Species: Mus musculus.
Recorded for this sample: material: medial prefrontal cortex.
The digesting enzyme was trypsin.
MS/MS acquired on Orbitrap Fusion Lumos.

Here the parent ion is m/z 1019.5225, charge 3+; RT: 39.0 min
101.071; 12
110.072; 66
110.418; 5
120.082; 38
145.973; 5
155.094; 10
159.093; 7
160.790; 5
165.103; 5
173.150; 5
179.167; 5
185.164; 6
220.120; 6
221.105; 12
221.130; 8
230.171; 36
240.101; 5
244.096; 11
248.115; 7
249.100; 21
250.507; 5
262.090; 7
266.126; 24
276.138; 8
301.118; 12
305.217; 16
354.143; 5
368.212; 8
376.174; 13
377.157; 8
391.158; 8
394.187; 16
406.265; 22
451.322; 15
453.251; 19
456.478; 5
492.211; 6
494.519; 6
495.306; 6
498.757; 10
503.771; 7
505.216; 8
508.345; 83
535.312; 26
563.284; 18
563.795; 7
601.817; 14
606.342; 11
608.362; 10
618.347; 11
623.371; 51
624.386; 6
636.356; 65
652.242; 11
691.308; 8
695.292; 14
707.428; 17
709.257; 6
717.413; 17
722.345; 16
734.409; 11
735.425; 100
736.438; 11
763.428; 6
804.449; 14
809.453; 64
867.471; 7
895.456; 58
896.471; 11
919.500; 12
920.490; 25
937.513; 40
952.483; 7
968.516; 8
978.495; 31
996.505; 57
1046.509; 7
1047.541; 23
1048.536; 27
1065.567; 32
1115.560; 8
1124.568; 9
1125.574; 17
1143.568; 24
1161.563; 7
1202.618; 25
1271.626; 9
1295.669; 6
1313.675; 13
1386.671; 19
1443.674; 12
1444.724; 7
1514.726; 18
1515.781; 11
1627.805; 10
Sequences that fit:
1) (tmtpro)-TETVC(cam)TFQDGALVQHQQWDGK(tmtpro), 0.99
Mass error: +4.5 ppm; Intensity explained: 72%; From protein: Fatty acid-binding protein 5 (Fabp5, Q05816); Position in protein: 83-103; Protein's organism: Mus musculus; Neutral mass: 3055.546 Da; Order not shown by the fragments: V13-Q14
Annotated peaks:
101.07  imm(Q)
110.07  imm(H)
120.08  imm(F)
159.09  imm(W)
244.10  QD internal
266.13  QH internal
276.14  FQ internal
301.12  QDG internal
305.22  whole tag
394.19  QHQ internal
406.27  b1
451.32  y1
492.21  TFQD internal
508.35  y2
535.31  b2
601.82  y7++
606.34  y3-NH3
608.36  a3
618.35  b3-H2O
623.37  y3
636.36  b3
707.43  a4
717.41  b4-H2O
735.43  b4
809.45  y4
895.46  b5
919.50  y5-H2O
920.49  y5-NH3
937.51  y5
968.52  a6
978.50  b6-H2O
996.51  b6
1048.54  y6-NH3
1065.57  y6
1115.56  b17-H2O++
1124.57  b17++
1125.57  b7-H2O
1143.57  b7
1161.56  y17++
1202.62  y7
1271.63  b8
1313.68  y8-NH3
1386.67  b9
1443.67  b10
1514.73  b11
1627.81  b12